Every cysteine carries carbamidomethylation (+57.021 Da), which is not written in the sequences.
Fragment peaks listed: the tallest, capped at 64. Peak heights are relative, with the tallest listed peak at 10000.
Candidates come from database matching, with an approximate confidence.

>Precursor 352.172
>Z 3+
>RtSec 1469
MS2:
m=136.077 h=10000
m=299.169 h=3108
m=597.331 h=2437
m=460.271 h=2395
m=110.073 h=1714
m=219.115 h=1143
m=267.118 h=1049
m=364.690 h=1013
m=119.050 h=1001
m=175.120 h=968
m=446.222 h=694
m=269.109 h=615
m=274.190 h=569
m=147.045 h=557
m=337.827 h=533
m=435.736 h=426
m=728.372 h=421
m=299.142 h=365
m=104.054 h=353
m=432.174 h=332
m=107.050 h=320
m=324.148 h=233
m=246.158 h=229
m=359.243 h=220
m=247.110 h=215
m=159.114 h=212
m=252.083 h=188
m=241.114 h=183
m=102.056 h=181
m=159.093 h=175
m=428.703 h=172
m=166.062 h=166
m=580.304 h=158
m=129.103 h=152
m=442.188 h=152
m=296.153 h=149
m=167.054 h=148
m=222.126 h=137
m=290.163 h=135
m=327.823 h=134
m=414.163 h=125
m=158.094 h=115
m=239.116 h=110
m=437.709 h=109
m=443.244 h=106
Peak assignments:
175.12	y1 +R
274.19	y2 +V
460.27	y3 +W
597.33	y4 +H
299.17	y4++
728.37	y5 +M
364.69	y5++
446.22	y6++ +Y
158.09	y1-NH3
443.24	y3-NH3
222.13	y3-NH3++
580.30	y4-NH3
437.71	y6-NH3++
299.14	a2
241.11	int(MH-CO)
269.11	int(MH)
296.15	int(HW-CO)
324.15	int(HW)
432.17	int(YMH)
104.05	immonium M
110.07	immonium H
136.08	immonium Y
159.09	immonium W
Candidates, best first:
1) YYMHWVR | confident
Cleavages seen: 6 of 6
Neutral mass: 1053.494 Da

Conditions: Sample organism: Homo sapiens. Sample details: material: blood plasma; clinical group: obesity; extract: undepleted plasma digest. Fragmented using HCD.